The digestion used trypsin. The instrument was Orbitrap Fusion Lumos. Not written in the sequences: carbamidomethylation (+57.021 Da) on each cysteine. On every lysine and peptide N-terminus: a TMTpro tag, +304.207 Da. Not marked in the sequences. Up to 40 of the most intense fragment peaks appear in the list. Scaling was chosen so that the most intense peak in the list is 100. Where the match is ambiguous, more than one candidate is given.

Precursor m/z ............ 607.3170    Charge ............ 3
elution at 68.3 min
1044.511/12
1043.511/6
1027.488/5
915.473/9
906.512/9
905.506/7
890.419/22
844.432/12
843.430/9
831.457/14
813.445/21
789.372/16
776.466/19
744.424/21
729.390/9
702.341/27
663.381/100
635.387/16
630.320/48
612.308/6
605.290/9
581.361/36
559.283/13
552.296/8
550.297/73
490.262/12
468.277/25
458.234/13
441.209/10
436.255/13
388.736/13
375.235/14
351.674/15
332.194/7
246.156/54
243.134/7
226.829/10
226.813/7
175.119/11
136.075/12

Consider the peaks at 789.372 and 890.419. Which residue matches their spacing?
The spacing of 101.047 matches threonine (T), whose residue mass is 101.048.

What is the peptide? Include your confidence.
YLYSVTSPDDSLR - 99%

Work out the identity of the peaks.
581.361 is b2, 702.341 is y6, 468.277 is b1, 890.419 is y8, 744.424 is b3, 813.445 is b4-H2O, 789.372 is y7, 351.674 is y6²⁺, 831.457 is b4, 375.235 is y3, 490.262 is y4, 136.075 is Imm-Y, 175.119 is y1, 605.290 is y5
Looks chimeric with: MNIIEANVATPDAR (3+, m/z 607.00): 246.156 is y2, 458.234 is y4, 550.297 is b2, 559.283 is y5, 630.320 is y6, 663.381 is b3, 729.390 is y7, 776.466 is b4, 843.430 is y8, 905.506 is b5, 1043.511 is y10